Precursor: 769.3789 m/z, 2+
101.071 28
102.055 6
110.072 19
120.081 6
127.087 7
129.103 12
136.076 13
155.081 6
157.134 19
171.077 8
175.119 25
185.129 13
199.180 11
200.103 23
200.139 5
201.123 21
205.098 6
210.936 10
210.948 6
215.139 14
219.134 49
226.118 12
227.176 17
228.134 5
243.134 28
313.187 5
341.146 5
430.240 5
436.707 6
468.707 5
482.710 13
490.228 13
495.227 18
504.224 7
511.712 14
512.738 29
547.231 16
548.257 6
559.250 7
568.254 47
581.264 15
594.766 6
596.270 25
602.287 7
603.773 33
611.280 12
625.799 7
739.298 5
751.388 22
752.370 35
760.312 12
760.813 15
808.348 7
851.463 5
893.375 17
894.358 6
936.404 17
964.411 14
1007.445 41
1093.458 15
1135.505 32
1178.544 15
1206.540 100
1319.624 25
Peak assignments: 219.134 y_2, 243.134 b_2, 596.270 b_5, 808.348 b_7, 936.404 b_8, 468.707 b_8++, 1007.445 b_9, 504.224 b_9++, 1135.505 b_10, 568.254 b_10++, 1206.540 b_11, 603.773 b_11++, 1319.624 b_12, 201.123 y_2-H2O, 559.250 b_10-H2O++, 594.766 b_11-H2O++, 215.139 a_2, 1178.544 a_11, 157.134 int AI-CO, 185.129 int AI, 199.180 int IL-CO, 200.103 int QA, 227.176 int IL, 313.187 int QAI, 341.146 int PDQ, 611.280 int PDQAQA, 101.071 imm Q, 102.055 imm E, 110.072 imm H
Possible sequences:
- LESEHPDQAQAILS, 0.99
PTMs: none
Formula: C65H104N18O25
Precursor mass error: +0.8 ppm
Cleavages seen: 8 of 13
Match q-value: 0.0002
Neutral mass: 1536.743 Da

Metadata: In terms of species, the sample is from Homo sapiens. Sample conditions: material: brain microvessels; extract: tryptic peptides (FASP). The proteins were cleaved with trypsin. Tandem mass spectra were obtained on Q Exactive HF by means of HCD fragmentation.